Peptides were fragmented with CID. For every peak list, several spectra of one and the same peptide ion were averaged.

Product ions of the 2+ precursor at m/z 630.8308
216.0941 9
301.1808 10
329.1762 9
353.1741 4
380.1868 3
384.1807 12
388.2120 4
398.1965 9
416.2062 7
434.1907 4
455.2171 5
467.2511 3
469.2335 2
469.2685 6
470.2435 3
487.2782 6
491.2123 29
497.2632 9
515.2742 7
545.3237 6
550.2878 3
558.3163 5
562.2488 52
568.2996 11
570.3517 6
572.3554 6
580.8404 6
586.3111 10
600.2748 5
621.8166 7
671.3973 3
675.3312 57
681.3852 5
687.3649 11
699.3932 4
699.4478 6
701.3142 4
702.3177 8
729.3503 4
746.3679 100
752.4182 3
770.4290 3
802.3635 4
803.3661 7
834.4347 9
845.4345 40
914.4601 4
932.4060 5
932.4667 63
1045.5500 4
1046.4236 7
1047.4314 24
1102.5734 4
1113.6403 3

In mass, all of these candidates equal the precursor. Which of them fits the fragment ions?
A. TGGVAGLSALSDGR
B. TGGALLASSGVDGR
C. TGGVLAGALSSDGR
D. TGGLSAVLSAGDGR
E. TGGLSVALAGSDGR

TGGLSVALAGSDGR, listed as E. Matching the b and y ions to the spectrum gives 6 for A, 5 for B, 6 for C, 12 for D and 16 for E.

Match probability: 0.99
Interpreted peaks: 434.1907 y4, 491.2123 y5, 562.2488 y6, 675.3312 y7, 746.3679 y8, 845.4345 y9, 932.4667 y10, 1045.5500 y11, 1102.5734 y12, 216.0941 b3, 329.1762 b4, 416.2062 b5, 515.2742 b6, 586.3111 b7, 699.3932 b8, 770.4290 b9, 398.1965 b5-H2O, 497.2632 b6-H2O, 568.2996 b7-H2O, 681.3852 b8-H2O, 752.4182 b9-H2O, 301.1808 a4, 388.2120 a5, 487.2782 a6, 558.3163 a7, 671.3973 a8, 621.8166 p-H2O²⁺